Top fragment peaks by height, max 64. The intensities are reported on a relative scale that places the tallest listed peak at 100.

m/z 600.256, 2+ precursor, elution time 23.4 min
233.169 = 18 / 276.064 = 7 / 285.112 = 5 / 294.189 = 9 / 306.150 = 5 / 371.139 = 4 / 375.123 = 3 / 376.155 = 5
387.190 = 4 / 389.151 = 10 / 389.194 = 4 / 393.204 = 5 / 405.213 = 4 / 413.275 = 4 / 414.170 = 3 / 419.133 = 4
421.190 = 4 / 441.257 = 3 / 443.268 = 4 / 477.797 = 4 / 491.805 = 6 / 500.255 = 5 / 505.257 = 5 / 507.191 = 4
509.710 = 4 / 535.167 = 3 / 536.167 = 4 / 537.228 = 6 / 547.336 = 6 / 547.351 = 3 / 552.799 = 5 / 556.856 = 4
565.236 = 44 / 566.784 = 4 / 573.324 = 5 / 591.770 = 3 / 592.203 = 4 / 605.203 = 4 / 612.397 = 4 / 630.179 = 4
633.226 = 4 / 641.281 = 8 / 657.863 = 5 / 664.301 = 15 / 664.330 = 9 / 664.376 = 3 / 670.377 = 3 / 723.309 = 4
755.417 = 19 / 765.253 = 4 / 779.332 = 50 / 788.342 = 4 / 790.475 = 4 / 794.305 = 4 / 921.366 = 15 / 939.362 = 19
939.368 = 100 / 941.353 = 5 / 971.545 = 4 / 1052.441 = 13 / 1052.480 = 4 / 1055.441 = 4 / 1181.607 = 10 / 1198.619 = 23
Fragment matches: y4 at 565.24, y5 +V at 664.30, y6 +D at 779.33, y7 +C[+57.0215] at 939.36, y8 +I at 1052.44, b3 +FIC[+57.0215] at 421.19, y3-18 at 387.19, y7-18 at 921.37, a2 at 233.17, a3 at 393.20, internal-IC[+57.0215]D at 389.15, internal-C[+57.0215]DVC[+57.0215] at 535.17
Peptide matches:
- FIC[+57.0215]DVC[+57.0215]EEK (99%)
Chemical formula: C50H78N12O18S2
Calculated monoisotopic mass: 1198.4998 Da
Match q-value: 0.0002
Order taken from the database: C6-K9

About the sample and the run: Biological source: Arabidopsis thaliana. The sample: material: seedlings; time: 10 days; extract: anti-GFP immunoprecipitation. Protease for the digest: trypsin. Spectra from timsTOF Pro, fragmentation method CID.